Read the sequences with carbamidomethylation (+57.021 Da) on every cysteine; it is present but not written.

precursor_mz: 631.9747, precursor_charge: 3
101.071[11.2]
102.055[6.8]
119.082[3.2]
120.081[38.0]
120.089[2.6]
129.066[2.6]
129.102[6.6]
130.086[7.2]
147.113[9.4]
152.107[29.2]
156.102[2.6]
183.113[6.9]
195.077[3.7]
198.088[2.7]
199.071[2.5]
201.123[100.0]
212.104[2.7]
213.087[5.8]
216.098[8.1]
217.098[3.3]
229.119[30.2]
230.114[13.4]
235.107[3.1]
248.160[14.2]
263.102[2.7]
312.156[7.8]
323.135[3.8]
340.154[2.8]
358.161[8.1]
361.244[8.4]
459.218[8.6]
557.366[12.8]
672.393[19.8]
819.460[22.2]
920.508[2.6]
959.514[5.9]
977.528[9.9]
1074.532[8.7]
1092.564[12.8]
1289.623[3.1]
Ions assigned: 101.071 is imm(Q); 102.055 is imm(E); 120.081 is imm(F); 129.102 is y1-H2O; 130.086 is y1-NH3; 147.113 is y1; 198.088 is QS-H2O internal; 201.123 is a2; 212.104 is TQ-H2O internal; 216.098 is QS internal; 229.119 is b2; 230.114 is TQ internal; 235.107 is FD-CO internal; 248.160 is y2; 263.102 is FD internal; 312.156 is DK(cr) internal; 340.154 is b3-H2O; 358.161 is b3; 361.244 is y3; 557.366 is y4; 672.393 is y5; 819.460 is y6; 920.508 is y7; 959.514 is y8-H2O; 977.528 is y8; 1092.564 is y9
Suggested sequence: DLETQSQDGTFDK(cr)LTK (0.99)
Formula: C81H128N20O32
Matched intensity: 81%
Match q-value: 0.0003
From protein: Small ribosomal subunit protein uS2 (rpsB, P0A7V2)
Residues whose order the peaks leave open: D1-L2, T4-Q7

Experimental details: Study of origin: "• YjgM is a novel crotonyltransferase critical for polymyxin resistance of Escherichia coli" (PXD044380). Sample origin: Escherichia coli. Whole-cell protein digested with trypsin; crotonyl-lysine peptides enriched with anti-crotonyl resin; nanoLC on a 15 cm C18 column with a 40 min gradient; NSI Q Exactive Plus MS/MS. Sample details: material: whole-cell protein; genotype: wild type; extract: crotonyl-lysine peptide enrichment. Digested with trypsin. The data were collected using HCD fragmentation.